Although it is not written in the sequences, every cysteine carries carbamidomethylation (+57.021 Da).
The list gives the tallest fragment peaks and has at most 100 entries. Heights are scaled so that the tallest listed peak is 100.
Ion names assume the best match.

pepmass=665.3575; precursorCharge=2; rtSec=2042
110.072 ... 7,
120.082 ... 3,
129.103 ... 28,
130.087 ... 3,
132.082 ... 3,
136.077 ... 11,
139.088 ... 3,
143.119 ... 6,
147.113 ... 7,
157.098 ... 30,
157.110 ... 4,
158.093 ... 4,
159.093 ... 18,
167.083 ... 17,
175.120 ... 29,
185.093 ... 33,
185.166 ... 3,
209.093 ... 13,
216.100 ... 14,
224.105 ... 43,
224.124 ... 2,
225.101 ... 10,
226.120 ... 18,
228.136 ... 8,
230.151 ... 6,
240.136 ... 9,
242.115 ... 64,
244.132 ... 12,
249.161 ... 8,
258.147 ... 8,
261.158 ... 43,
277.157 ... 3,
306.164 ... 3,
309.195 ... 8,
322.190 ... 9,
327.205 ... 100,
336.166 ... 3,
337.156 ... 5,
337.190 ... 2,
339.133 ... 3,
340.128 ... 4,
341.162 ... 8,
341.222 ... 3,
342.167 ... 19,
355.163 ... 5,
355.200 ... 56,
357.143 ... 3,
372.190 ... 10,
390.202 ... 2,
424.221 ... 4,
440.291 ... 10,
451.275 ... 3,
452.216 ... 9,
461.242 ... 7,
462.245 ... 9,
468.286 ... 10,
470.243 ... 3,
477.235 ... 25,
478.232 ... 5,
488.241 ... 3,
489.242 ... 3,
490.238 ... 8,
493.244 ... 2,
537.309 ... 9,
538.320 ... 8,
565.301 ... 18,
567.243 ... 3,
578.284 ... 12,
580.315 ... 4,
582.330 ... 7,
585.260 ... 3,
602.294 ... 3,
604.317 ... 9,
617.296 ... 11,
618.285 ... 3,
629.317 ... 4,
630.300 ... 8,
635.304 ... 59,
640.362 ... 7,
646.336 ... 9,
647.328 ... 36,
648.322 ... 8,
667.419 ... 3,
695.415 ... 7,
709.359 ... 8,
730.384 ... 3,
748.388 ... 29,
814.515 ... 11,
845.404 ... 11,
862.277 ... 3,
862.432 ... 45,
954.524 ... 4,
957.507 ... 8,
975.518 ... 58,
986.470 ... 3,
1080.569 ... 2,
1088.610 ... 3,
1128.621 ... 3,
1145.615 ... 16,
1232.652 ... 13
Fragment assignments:
y1 +K: 147.113
y2 +N: 261.158
y3 +E: 390.202
y4 +S: 477.235
y5 +T: 578.284
y6 +G: 635.304
y7 +L: 748.388
y8 +N: 862.432
y9 +I: 975.518
y10 +I: 1088.610
y11 +G: 1145.615
y12 +S: 1232.652
b2 +PS: 185.093
b3 +G: 242.115
b4 +I: 355.200
b5 +I: 468.286
b6 +N: 582.330
b7 +L: 695.415
y1-H2O: 129.103
y1-NH3: 130.087
y2-NH3: 244.132
y3-H2O: 372.190
y6-H2O: 617.296
y7-H2O: 730.384
y8-NH3: 845.404
y9-H2O: 957.507
b2-H2O: 167.083
b3-H2O: 224.105
b4-H2O: 337.190
b6-NH3: 565.301
a2: 157.098
a4: 327.205
a5: 440.291
a7: 667.419
int. IN: 228.136
int. SGI-H2O: 240.136
int. SGI: 258.147
int. IIN: 341.222
Shortlist:
1. PSGIINLGTSENK - almost certain, 99%
Calculated mass: 1328.6936 Da
Precursor error: +5.1 ppm
Backbone bonds with an ion: 12 of 12
Measured neutral mass: 1328.700 Da

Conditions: The biological source of the sample is Homo sapiens. The experiment used HCD for fragmentation.